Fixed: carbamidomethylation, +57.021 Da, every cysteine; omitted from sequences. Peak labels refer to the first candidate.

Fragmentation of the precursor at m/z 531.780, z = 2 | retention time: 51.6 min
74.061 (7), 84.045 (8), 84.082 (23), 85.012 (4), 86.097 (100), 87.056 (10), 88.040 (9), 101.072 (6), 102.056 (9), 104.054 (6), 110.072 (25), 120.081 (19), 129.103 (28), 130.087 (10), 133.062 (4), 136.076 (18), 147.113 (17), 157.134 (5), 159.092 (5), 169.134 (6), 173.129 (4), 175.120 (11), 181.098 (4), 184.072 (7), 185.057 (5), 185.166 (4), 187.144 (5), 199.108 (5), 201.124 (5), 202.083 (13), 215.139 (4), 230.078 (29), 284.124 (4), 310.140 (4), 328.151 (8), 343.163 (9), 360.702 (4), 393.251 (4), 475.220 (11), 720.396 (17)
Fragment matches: T immonium (74.06), E-H2O immonium (84.05), K-NH3 immonium (84.08), L/I immonium (86.10), a1 (87.06), D immonium (88.04), E immonium (102.06), F immonium (120.08), y1-H2O (129.10), y1-NH3 (130.09), y1 (147.11), int(PT-H2O) (181.10), int(PT) (199.11), a2 (202.08), b2 (230.08), int(PTE-H2O) (310.14), int(PTE) (328.15), b3 (343.16), y6²⁺ (360.70), y3 (393.25), int(PTEF) (475.22), y6 (720.40)
Proposed peptide: NDLPTEFVK
Certainty: 98%
PTMs: none; Molecular formula: C48H75N11O16; Intensity explained: 73%; Bonds covered: 4 of 8; From protein: Putative cytochrome c (CII) (cyt_C2, Q1PZB6); Species: Kuenenia stuttgartiensis; Order taken from the database: N1-D2, P4-E6, F7-V8

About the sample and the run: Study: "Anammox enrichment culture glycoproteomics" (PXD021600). Species in the dataset: Candidatus Kuenenia stuttgartensis and Candidatus Brocadia sapporoensis. Digestion: trypsin. Tandem mass spectra were obtained on Q Exactive by means of HCD fragmentation.